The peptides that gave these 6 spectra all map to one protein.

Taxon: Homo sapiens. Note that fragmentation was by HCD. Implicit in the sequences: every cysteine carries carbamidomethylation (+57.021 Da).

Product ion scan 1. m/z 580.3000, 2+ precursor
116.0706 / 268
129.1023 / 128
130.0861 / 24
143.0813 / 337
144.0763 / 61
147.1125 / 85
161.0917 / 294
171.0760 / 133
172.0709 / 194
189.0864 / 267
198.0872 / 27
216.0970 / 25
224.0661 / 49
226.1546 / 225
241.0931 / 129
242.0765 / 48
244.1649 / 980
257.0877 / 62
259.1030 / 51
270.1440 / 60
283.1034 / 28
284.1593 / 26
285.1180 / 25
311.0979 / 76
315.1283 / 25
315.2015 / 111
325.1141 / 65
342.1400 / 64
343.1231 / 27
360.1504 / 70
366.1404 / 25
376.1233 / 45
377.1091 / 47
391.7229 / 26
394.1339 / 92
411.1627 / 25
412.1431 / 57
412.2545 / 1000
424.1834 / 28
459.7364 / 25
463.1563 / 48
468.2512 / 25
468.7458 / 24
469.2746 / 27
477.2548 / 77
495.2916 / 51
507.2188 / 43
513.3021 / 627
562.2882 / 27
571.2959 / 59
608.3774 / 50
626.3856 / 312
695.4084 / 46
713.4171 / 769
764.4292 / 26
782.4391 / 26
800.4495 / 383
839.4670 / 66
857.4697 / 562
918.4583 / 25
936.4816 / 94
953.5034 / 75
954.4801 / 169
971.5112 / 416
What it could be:
1. STNGSSITPAPK 99%
Assignments:
116.0706 / 268 <?>
129.1023 / 128 <y1-H2O>
130.0861 / 24 <y1-NH3>
143.0813 / 337 <?>
144.0763 / 61 <int. NG-CO>
147.1125 / 85 <y1>
161.0917 / 294 <a2>
171.0760 / 133 <b2-H2O>
172.0709 / 194 <int. NG>
189.0864 / 267 <b2>
198.0872 / 27 <int. TN-H2O>
216.0970 / 25 <int. TN>
224.0661 / 49 <?>
226.1546 / 225 <y2-H2O>
241.0931 / 129 <int. NGS-H2O>
242.0765 / 48 <?>
244.1649 / 980 <y2>
257.0877 / 62 <?>
259.1030 / 51 <int. NGS>
270.1440 / 60 <int. TPA>
283.1034 / 28 <?>
284.1593 / 26 <?>
285.1180 / 25 <b3-H2O>
311.0979 / 76 <?>
315.1283 / 25 <?>
315.2015 / 111 <y3>
325.1141 / 65 <?>
342.1400 / 64 <b4-H2O>
343.1231 / 27 <b4-NH3>
360.1504 / 70 <b4>
366.1404 / 25 <?>
376.1233 / 45 <?>
377.1091 / 47 <?>
391.7229 / 26 <y8-H2O 2+>
394.1339 / 92 <?>
411.1627 / 25 <?>
412.1431 / 57 <?>
412.2545 / 1000 <y4>
424.1834 / 28 <?>
459.7364 / 25 <?>
463.1563 / 48 <?>
468.2512 / 25 <?>
468.7458 / 24 <?>
469.2746 / 27 <?>
477.2548 / 77 <y10-H2O 2+>
495.2916 / 51 <y5-H2O>
507.2188 / 43 <?>
513.3021 / 627 <y5>
562.2882 / 27 <?>
571.2959 / 59 <precursor-H2O 2+>
608.3774 / 50 <y6-H2O>
626.3856 / 312 <y6>
695.4084 / 46 <y7-H2O>
713.4171 / 769 <y7>
764.4292 / 26 <?>
782.4391 / 26 <y8-H2O>
800.4495 / 383 <y8>
839.4670 / 66 <y9-H2O>
857.4697 / 562 <y9>
918.4583 / 25 <?>
936.4816 / 94 <?>
953.5034 / 75 <y10-H2O>
954.4801 / 169 <y10-NH3>
971.5112 / 416 <y10>

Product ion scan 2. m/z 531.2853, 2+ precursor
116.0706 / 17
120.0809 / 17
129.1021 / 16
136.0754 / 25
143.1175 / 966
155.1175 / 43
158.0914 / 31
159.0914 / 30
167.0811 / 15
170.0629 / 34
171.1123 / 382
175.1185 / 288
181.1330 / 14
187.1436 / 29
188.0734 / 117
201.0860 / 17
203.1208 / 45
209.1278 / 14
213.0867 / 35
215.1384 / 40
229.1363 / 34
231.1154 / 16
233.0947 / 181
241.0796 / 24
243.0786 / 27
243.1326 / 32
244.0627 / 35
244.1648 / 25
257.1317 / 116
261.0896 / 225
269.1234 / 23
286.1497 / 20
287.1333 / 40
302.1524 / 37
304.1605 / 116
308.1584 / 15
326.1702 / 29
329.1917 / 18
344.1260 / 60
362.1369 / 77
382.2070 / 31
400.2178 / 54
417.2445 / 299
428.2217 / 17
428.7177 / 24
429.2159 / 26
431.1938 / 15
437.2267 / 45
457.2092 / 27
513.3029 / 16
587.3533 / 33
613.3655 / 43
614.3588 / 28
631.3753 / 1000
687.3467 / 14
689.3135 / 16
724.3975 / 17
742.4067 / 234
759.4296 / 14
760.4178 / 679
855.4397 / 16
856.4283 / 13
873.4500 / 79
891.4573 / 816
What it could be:
1. AVMETLLQ(+0.98)R 99%
Assignments:
116.0706 / 17 <?>
120.0809 / 17 <?>
129.1021 / 16 <?>
136.0754 / 25 <?>
143.1175 / 966 <a2>
155.1175 / 43 <?>
158.0914 / 31 <y1-NH3>
159.0914 / 30 <?>
167.0811 / 15 <?>
170.0629 / 34 <?>
171.1123 / 382 <b2>
175.1185 / 288 <y1>
181.1330 / 14 <?>
187.1436 / 29 <int. TL-CO>
188.0734 / 117 <?>
201.0860 / 17 <?>
203.1208 / 45 <int. VM-CO>
209.1278 / 14 <?>
213.0867 / 35 <?>
215.1384 / 40 <int. TL>
229.1363 / 34 <?>
231.1154 / 16 <int. VM>
233.0947 / 181 <int. ME-CO>
241.0796 / 24 <?>
243.0786 / 27 <int. ME-H2O>
243.1326 / 32 <int. LQ(+0.98)>
244.0627 / 35 <?>
244.1648 / 25 <?>
257.1317 / 116 <?>
261.0896 / 225 <int. ME>
269.1234 / 23 <?>
286.1497 / 20 <y2-H2O>
287.1333 / 40 <y2-NH3>
302.1524 / 37 <b3>
304.1605 / 116 <y2>
308.1584 / 15 <?>
326.1702 / 29 <?>
329.1917 / 18 <?>
344.1260 / 60 <int. MET-H2O>
362.1369 / 77 <int. MET>
382.2070 / 31 <?>
400.2178 / 54 <y3-NH3>
417.2445 / 299 <y3>
428.2217 / 17 <?>
428.7177 / 24 <?>
429.2159 / 26 <?>
431.1938 / 15 <b4>
437.2267 / 45 <y7-H2O 2+>
457.2092 / 27 <?>
513.3029 / 16 <y4-NH3>
587.3533 / 33 <?>
613.3655 / 43 <y5-H2O>
614.3588 / 28 <?>
631.3753 / 1000 <y5>
687.3467 / 14 <?>
689.3135 / 16 <?>
724.3975 / 17 <?>
742.4067 / 234 <y6-H2O>
759.4296 / 14 <?>
760.4178 / 679 <y6>
855.4397 / 16 <?>
856.4283 / 13 <?>
873.4500 / 79 <y7-H2O>
891.4573 / 816 <y7>

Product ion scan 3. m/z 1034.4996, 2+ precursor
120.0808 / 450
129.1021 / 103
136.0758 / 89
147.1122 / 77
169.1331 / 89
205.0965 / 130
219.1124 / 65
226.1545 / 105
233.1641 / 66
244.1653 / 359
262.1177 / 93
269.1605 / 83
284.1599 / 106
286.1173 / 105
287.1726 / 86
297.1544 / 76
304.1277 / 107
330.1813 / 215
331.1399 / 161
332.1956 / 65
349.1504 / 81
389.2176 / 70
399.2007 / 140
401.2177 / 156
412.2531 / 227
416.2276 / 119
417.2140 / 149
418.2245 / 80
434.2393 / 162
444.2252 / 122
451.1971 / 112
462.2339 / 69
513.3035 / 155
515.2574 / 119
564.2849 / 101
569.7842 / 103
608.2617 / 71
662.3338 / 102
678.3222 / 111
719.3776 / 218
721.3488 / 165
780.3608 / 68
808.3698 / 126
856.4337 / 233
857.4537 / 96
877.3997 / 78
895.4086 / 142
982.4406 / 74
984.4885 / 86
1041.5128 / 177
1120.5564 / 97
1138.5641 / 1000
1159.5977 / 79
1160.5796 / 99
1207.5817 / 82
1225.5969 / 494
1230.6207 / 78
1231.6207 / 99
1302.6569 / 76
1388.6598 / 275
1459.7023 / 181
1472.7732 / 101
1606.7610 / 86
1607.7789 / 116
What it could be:
1. FGGSLFAYSPGGAHGMLSSPK 99%
Assignments:
120.0808 / 450 <imm F>
129.1021 / 103 <y1-H2O>
136.0758 / 89 <imm Y>
147.1122 / 77 <y1>
169.1331 / 89 <?>
205.0965 / 130 <b2>
219.1124 / 65 <int. FA>
226.1545 / 105 <y2-H2O>
233.1641 / 66 <?>
244.1653 / 359 <y2>
262.1177 / 93 <b3>
269.1605 / 83 <?>
284.1599 / 106 <?>
286.1173 / 105 <?>
287.1726 / 86 <?>
297.1544 / 76 <?>
304.1277 / 107 <?>
330.1813 / 215 <?>
331.1399 / 161 <b4-H2O>
332.1956 / 65 <int. LFA>
349.1504 / 81 <b4>
389.2176 / 70 <?>
399.2007 / 140 <?>
401.2177 / 156 <?>
412.2531 / 227 <?>
416.2276 / 119 <?>
417.2140 / 149 <?>
418.2245 / 80 <y4>
434.2393 / 162 <a5>
444.2252 / 122 <b5-H2O>
451.1971 / 112 <?>
462.2339 / 69 <b5>
513.3035 / 155 <y5-H2O>
515.2574 / 119 <?>
564.2849 / 101 <?>
569.7842 / 103 <y12 2+>
608.2617 / 71 <?>
662.3338 / 102 <b7-H2O>
678.3222 / 111 <?>
719.3776 / 218 <y7>
721.3488 / 165 <y15-H2O 2+>
780.3608 / 68 <?>
808.3698 / 126 <?>
856.4337 / 233 <y8>
857.4537 / 96 <?>
877.3997 / 78 <?>
895.4086 / 142 <?>
982.4406 / 74 <?>
984.4885 / 86 <y10>
1041.5128 / 177 <y11>
1120.5564 / 97 <y12-H2O>
1138.5641 / 1000 <y12>
1159.5977 / 79 <?>
1160.5796 / 99 <?>
1207.5817 / 82 <y13-H2O>
1225.5969 / 494 <y13>
1230.6207 / 78 <?>
1231.6207 / 99 <?>
1302.6569 / 76 <?>
1388.6598 / 275 <y14>
1459.7023 / 181 <y15>
1472.7732 / 101 <?>
1606.7610 / 86 <y16>
1607.7789 / 116 <?>

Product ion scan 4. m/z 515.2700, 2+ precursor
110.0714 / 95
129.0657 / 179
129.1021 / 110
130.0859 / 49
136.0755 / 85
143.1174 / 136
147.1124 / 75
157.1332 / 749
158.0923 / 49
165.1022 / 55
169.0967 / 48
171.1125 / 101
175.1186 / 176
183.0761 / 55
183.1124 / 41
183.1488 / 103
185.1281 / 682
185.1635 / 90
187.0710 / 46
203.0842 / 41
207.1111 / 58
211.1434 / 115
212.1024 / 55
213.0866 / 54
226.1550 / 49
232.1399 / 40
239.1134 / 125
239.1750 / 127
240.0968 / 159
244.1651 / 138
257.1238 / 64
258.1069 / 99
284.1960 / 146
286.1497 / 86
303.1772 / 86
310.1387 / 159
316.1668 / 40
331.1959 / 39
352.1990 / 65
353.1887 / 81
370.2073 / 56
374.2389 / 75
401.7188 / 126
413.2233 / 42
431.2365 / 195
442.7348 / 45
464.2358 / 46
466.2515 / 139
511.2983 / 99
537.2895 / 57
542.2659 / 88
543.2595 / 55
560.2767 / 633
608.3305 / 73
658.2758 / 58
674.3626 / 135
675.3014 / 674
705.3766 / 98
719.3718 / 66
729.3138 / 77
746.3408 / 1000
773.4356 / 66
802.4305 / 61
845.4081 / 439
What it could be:
1. ALVADEQQR 99%
Assignments:
110.0714 / 95 <?>
129.0657 / 179 <?>
129.1021 / 110 <?>
130.0859 / 49 <?>
136.0755 / 85 <?>
143.1174 / 136 <int. VA-CO>
147.1124 / 75 <?>
157.1332 / 749 <a2>
158.0923 / 49 <y1-NH3>
165.1022 / 55 <?>
169.0967 / 48 <?>
171.1125 / 101 <int. VA>
175.1186 / 176 <y1>
183.0761 / 55 <?>
183.1124 / 41 <?>
183.1488 / 103 <?>
185.1281 / 682 <b2>
185.1635 / 90 <?>
187.0710 / 46 <int. AD>
203.0842 / 41 <?>
207.1111 / 58 <?>
211.1434 / 115 <?>
212.1024 / 55 <?>
213.0866 / 54 <?>
226.1550 / 49 <?>
232.1399 / 40 <?>
239.1134 / 125 <?>
239.1750 / 127 <?>
240.0968 / 159 <int. EQ-H2O>
244.1651 / 138 <?>
257.1238 / 64 <int. QQ>
258.1069 / 99 <int. EQ>
284.1960 / 146 <b3>
286.1497 / 86 <y2-NH3>
303.1772 / 86 <y2>
310.1387 / 159 <?>
316.1668 / 40 <?>
331.1959 / 39 <?>
352.1990 / 65 <?>
353.1887 / 81 <?>
370.2073 / 56 <?>
374.2389 / 75 <?>
401.7188 / 126 <?>
413.2233 / 42 <y3-H2O>
431.2365 / 195 <y3>
442.7348 / 45 <?>
464.2358 / 46 <?>
466.2515 / 139 <?>
511.2983 / 99 <?>
537.2895 / 57 <?>
542.2659 / 88 <y4-H2O>
543.2595 / 55 <?>
560.2767 / 633 <y4>
608.3305 / 73 <?>
658.2758 / 58 <y5-NH3>
674.3626 / 135 <?>
675.3014 / 674 <y5>
705.3766 / 98 <?>
719.3718 / 66 <?>
729.3138 / 77 <y6-NH3>
746.3408 / 1000 <y6>
773.4356 / 66 <?>
802.4305 / 61 <?>
845.4081 / 439 <y7>

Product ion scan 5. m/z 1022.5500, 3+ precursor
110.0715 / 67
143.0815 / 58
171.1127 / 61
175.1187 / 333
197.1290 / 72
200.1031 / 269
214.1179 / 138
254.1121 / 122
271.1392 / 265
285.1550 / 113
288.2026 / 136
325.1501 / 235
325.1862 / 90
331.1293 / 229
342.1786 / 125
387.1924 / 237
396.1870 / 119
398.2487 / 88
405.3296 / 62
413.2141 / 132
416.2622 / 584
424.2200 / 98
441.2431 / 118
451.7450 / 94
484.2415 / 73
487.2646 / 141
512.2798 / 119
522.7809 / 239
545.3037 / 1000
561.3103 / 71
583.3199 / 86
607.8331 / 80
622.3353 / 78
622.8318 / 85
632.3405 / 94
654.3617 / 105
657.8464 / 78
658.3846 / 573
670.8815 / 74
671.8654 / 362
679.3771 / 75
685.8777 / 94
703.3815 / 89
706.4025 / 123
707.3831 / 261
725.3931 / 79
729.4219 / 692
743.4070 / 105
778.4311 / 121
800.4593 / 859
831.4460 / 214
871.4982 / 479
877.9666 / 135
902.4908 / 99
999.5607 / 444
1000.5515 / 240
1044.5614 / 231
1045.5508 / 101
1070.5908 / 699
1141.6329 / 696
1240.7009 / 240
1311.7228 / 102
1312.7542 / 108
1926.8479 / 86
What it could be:
1. AGHPVVAAQAAAVQAAAAQAAVAAQAAALEQLR 90%
Assignments:
110.0715 / 67 <imm H>
143.0815 / 58 <int. AA>
171.1127 / 61 <int. VA>
175.1187 / 333 <y1>
197.1290 / 72 <int. PV>
200.1031 / 269 <int. AQ>
214.1179 / 138 <int. AAA>
254.1121 / 122 <?>
271.1392 / 265 <int. AAQ>
285.1550 / 113 <int. AAAA>
288.2026 / 136 <y2>
325.1501 / 235 <?>
325.1862 / 90 <?>
331.1293 / 229 <?>
342.1786 / 125 <int. AAQA>
387.1924 / 237 <?>
396.1870 / 119 <?>
398.2487 / 88 <y3-H2O>
405.3296 / 62 <?>
413.2141 / 132 <?>
416.2622 / 584 <y3>
424.2200 / 98 <?>
441.2431 / 118 <?>
451.7450 / 94 <b10 2+>
484.2415 / 73 <?>
487.2646 / 141 <b11 2+>
512.2798 / 119 <?>
522.7809 / 239 <b12 2+>
545.3037 / 1000 <y4>
561.3103 / 71 <b6>
583.3199 / 86 <?>
607.8331 / 80 <?>
622.3353 / 78 <?>
622.8318 / 85 <?>
632.3405 / 94 <b7>
654.3617 / 105 <?>
657.8464 / 78 <?>
658.3846 / 573 <y5>
670.8815 / 74 <?>
671.8654 / 362 <b15 2+>
679.3771 / 75 <?>
685.8777 / 94 <?>
703.3815 / 89 <b8>
706.4025 / 123 <?>
707.3831 / 261 <b16 2+>
725.3931 / 79 <?>
729.4219 / 692 <y6>
743.4070 / 105 <?>
778.4311 / 121 <b18 2+>
800.4593 / 859 <y7>
831.4460 / 214 <b9>
871.4982 / 479 <y8>
877.9666 / 135 <b20 2+>
902.4908 / 99 <b10>
999.5607 / 444 <y9>
1000.5515 / 240 <?>
1044.5614 / 231 <b12>
1045.5508 / 101 <?>
1070.5908 / 699 <y10>
1141.6329 / 696 <y11>
1240.7009 / 240 <y12>
1311.7228 / 102 <y13>
1312.7542 / 108 <?>
1926.8479 / 86 <?>

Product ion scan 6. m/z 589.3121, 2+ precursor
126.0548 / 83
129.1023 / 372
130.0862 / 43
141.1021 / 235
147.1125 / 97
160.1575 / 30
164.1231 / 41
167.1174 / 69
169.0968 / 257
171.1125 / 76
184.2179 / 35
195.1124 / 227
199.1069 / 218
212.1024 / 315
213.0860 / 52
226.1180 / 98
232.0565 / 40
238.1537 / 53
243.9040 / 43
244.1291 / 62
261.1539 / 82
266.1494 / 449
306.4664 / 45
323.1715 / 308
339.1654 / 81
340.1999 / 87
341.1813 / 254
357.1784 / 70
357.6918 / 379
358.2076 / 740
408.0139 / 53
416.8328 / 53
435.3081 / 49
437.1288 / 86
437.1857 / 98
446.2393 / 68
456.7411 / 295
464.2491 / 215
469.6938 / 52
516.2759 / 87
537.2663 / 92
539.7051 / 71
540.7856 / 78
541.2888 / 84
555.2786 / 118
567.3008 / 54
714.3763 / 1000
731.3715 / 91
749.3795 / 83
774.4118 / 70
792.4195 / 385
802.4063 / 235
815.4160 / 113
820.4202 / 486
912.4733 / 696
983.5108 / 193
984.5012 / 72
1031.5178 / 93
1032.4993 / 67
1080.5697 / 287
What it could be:
1. PPAPTPTSAPNK 99%
Assignments:
126.0548 / 83 <?>
129.1023 / 372 <y1-H2O>
130.0862 / 43 <y1-NH3>
141.1021 / 235 <int. PA-CO>
147.1125 / 97 <y1>
160.1575 / 30 <?>
164.1231 / 41 <?>
167.1174 / 69 <a2>
169.0968 / 257 <int. PA>
171.1125 / 76 <int. PT-CO>
184.2179 / 35 <?>
195.1124 / 227 <b2>
199.1069 / 218 <int. PT>
212.1024 / 315 <int. PN>
213.0860 / 52 <?>
226.1180 / 98 <?>
232.0565 / 40 <?>
238.1537 / 53 <a3>
243.9040 / 43 <?>
244.1291 / 62 <y2-NH3>
261.1539 / 82 <y2>
266.1494 / 449 <b3>
306.4664 / 45 <?>
323.1715 / 308 <?>
339.1654 / 81 <?>
340.1999 / 87 <y3-H2O>
341.1813 / 254 <y3-NH3>
357.1784 / 70 <int. PTSA>
357.6918 / 379 <y7 2+>
358.2076 / 740 <y3>
408.0139 / 53 <?>
416.8328 / 53 <?>
435.3081 / 49 <?>
437.1288 / 86 <?>
437.1857 / 98 <?>
446.2393 / 68 <b5-H2O>
456.7411 / 295 <y9 2+>
464.2491 / 215 <b5>
469.6938 / 52 <?>
516.2759 / 87 <y5>
537.2663 / 92 <?>
539.7051 / 71 <?>
540.7856 / 78 <y11 2+>
541.2888 / 84 <y11 2+ 13C>
555.2786 / 118 <int. PTPTSA>
567.3008 / 54 <?>
714.3763 / 1000 <y7>
731.3715 / 91 <b8-H2O>
749.3795 / 83 <b8>
774.4118 / 70 <?>
792.4195 / 385 <a9>
802.4063 / 235 <b9-H2O>
815.4160 / 113 <y8>
820.4202 / 486 <b9>
912.4733 / 696 <y9>
983.5108 / 193 <y10>
984.5012 / 72 <?>
1031.5178 / 93 <b11>
1032.4993 / 67 <?>
1080.5697 / 287 <y11>

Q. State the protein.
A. AT-rich interactive domain-containing protein 3A (ARID3A, Q99856).

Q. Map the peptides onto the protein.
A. AVMETLLQR (5-13), FGGSLFAYSPGGAHGMLSSPK (354-374), STNGSSITPAPK (385-396), AGHPVVAAQAAAVQAAAAQAAVAAQAAALEQLR (418-450), ALVADEQQR (464-472), PPAPTPTSAPNK (538-549).

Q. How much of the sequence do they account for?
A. A total of 96 of 593 residues (16%).